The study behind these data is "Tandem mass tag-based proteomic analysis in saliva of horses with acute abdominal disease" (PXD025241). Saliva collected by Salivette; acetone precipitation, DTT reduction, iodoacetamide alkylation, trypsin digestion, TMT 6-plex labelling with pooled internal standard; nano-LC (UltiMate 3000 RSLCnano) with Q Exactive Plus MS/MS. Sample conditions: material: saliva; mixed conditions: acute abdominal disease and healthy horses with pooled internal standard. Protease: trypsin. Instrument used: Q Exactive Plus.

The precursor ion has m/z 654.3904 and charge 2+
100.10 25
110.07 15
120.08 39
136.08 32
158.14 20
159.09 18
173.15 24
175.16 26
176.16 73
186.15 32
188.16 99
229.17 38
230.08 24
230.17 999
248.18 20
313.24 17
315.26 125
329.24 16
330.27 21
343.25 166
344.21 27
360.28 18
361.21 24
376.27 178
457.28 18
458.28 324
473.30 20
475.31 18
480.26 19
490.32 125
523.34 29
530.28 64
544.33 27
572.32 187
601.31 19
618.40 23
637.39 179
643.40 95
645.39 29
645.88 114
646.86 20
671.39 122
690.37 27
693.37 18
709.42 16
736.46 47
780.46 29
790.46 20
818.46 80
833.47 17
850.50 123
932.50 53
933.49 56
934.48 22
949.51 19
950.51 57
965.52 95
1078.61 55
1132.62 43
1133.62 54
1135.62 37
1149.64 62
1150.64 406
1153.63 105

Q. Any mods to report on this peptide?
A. Yes, namely a TMT 6/10/11-plex tag on the N-terminus and a TMT 6/10/11-plex tag on K7.

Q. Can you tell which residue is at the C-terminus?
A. Lysine (K).

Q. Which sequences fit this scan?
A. (+229.16)-LDNVFNK(+229.16)
Probability: 0.99

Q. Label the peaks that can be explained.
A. whole tag = 230.17; b2 = 458.28; b3 = 572.32; y3 = 637.39; y1 = 376.27; b1 = 343.25; y2 = 490.32; a1 = 315.26; y5 = 850.50; b4 = 671.39; p-17(2+) = 645.88; a4 = 643.40; y6 = 965.52; b5 = 818.46; b6 = 932.50; y4 = 736.46; F immonium = 120.08; p-18(2+) = 645.39; a3 = 544.33; int. DN = 230.08; a5 = 790.46; y2-17 = 473.30; y5-17 = 833.47

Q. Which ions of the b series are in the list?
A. b1, b2, b3, b4, b5 and b6.

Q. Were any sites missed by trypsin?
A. Count: 0.

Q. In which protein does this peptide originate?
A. BPI fold containing family A member 2 (BPIFA2, F7DU87), residues 29 to 35; number of other genes with the same peptide: 1.